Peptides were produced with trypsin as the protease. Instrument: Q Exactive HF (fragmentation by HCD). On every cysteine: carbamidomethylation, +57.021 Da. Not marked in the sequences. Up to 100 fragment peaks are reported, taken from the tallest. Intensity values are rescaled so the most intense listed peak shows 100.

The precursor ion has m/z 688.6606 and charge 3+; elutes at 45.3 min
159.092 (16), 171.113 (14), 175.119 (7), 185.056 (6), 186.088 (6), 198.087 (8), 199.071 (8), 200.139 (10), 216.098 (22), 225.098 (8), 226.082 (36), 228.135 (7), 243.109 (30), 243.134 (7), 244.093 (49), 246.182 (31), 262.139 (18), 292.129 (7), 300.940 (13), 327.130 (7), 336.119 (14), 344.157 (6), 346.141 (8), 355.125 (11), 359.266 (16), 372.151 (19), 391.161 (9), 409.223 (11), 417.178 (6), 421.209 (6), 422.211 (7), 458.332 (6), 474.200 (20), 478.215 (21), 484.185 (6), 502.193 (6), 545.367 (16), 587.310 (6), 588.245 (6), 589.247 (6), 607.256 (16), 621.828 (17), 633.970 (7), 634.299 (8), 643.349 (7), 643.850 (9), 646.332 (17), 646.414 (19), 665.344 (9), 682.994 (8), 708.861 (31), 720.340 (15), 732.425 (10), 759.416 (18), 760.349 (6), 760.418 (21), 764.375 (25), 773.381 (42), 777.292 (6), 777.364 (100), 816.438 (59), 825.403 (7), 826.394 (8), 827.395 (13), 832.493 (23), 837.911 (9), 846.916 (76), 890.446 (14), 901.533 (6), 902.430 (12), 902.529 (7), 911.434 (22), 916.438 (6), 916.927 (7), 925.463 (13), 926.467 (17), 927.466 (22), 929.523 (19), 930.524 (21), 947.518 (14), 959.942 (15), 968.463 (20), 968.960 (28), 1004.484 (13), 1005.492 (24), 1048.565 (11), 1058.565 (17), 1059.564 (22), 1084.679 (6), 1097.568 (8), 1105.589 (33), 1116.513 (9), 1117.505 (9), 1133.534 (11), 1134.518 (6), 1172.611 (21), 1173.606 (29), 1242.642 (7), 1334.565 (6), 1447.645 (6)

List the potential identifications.
GANEFESSHGTDWTSVLVK (prob. 99%)

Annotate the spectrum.
159.092 is imm. W, 225.098 is b3-H2O, 226.082 is b3-NH3, 243.109 is b3, 246.182 is y2, 344.157 is a4, 355.125 is b4-NH3, 359.266 is y3, 372.151 is b4, 391.161 is internal-NEF, 458.332 is y4, 502.193 is b5-NH3, 545.367 is y5, 621.828 is y11 2+, 646.414 is y6, 665.344 is y12 2+, 708.861 is y13 2+, 764.375 is y14-H2O 2+, 773.381 is y14 2+, 832.493 is y7, 837.911 is y15-H2O 2+, 846.916 is y15 2+, 902.430 is y16-H2O 2+, 911.434 is y16 2+, 947.518 is y8, 959.942 is y17-NH3 2+, 968.463 is y17 2+, 968.960 is y17 2+ isotope, 1048.565 is y9, 1105.589 is y10, 1242.642 is y11

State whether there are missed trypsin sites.
No site was missed.

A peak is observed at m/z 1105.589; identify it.
Ion: y10. m/z: 1105.589. Corresponds to the last 10 residues (GTDWTSVLVK), charge 1+.